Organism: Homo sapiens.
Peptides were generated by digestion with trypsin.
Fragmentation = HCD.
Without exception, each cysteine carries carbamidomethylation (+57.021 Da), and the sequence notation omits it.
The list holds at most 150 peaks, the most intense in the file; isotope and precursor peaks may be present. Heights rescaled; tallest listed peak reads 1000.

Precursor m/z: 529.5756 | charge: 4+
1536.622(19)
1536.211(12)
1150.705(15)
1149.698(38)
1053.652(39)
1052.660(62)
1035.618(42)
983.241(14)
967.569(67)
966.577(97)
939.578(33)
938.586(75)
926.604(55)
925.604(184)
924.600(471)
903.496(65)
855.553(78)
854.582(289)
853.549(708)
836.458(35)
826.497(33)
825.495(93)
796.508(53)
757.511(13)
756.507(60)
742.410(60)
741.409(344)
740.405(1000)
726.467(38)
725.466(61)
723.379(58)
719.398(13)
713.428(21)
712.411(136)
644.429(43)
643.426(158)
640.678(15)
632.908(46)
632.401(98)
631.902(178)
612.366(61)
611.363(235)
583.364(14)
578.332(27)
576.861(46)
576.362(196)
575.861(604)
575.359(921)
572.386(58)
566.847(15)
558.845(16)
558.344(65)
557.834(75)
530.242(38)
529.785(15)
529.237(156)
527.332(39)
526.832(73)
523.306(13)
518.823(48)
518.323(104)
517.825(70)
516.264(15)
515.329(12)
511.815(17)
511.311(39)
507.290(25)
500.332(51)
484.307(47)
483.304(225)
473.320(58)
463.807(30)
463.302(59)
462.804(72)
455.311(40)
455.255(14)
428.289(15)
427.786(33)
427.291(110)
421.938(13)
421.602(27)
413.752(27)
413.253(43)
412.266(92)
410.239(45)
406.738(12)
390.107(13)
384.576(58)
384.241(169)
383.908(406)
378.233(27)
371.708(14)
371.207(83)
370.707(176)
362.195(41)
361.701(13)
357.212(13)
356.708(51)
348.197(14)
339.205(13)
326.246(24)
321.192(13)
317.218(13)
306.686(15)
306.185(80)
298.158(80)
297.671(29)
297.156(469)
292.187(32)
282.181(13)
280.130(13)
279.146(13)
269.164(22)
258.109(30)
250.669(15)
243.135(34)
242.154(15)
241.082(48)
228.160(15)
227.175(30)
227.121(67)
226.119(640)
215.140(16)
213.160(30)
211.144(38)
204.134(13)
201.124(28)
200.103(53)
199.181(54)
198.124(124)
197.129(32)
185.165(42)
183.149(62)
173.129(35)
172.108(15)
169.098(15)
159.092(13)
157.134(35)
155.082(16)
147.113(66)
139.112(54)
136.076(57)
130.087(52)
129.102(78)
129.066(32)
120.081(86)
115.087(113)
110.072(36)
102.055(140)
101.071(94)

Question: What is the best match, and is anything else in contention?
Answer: ARALAQEILPQAPIAVRLGK
Estimated probability: 99%
Could also be: none

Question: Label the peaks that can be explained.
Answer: 101.071 is Imm-Q | 102.055 is Imm-E | 129.102 is y1-H2O | 130.087 is y1-NH3 | 147.113 is y1 | 169.098 is int(AP) | 172.108 is int(AQ-CO) | 183.149 is int(LP-CO) | 198.124 is b4-NH3++ | 199.181 is int(IL-CO) | 200.103 is int(AQ) | 204.134 is y2 | 211.144 is int(LP) | 215.140 is int(EI-CO) | 226.119 is int(PQ) | 227.121 is int(PQ) M+1 | 227.175 is int(IL) | 242.154 is b5++ | 243.135 is int(EI) | 258.109 is int(QE) | 282.181 is int(API) | 297.156 is int(PQA) | 297.671 is b6-NH3++ | 298.158 is int(PQA) M+1 | 306.185 is b6++ | 306.686 is b6++ M+1 | 317.218 is y3 | 339.205 is int(LPQ) | 361.701 is b7-H2O++ | 362.195 is b7-NH3++ | 370.707 is b7++ | 371.207 is b7++ M+1 | 371.708 is b7++ M+2 | 383.908 is y11+++ | 384.241 is y11+++ M+1 | 384.576 is y11+++ M+2 | 410.239 is int(LPQA) | 412.266 is b4 | 421.602 is y12+++ | 421.938 is y12+++ M+1 | 455.311 is y4-H2O | 462.804 is y9++ | 463.302 is y9++ M+1 | 463.807 is y9++ M+2 | 473.320 is y4 | 483.304 is b5 | 484.307 is b5 M+1 | 507.290 is int(PQAPI) | 511.815 is y19++++ | 518.323 is y10-NH3++ | 518.823 is y10-NH3++ M+1 | 526.832 is y10++ | 527.332 is y10++ M+1 | 566.847 is y11-NH3++ | 572.386 is y5 | 575.359 is y11++ | 575.861 is y11++ M+1 | 576.362 is y11++ M+2 | 576.861 is y11++ M+3 | 578.332 is int(PQAPIA) | 583.364 is a6 | 611.363 is b6 | 612.366 is b6 M+1 | 631.902 is y12++ | 632.401 is y12++ M+1 | 632.908 is y12++ M+2 | 643.426 is y6 | 644.429 is y6 M+1 | 712.411 is a7 | 723.379 is b7-NH3 | 740.405 is b7 | 741.409 is b7 M+1 | 742.410 is b7 M+2 | 756.507 is y7 | 757.511 is y7 M+1 | 836.458 is b8-NH3 | 924.600 is y9 | 925.604 is y9 M+1 | 926.604 is y9 M+2 | 966.577 is b9 | 1052.660 is y10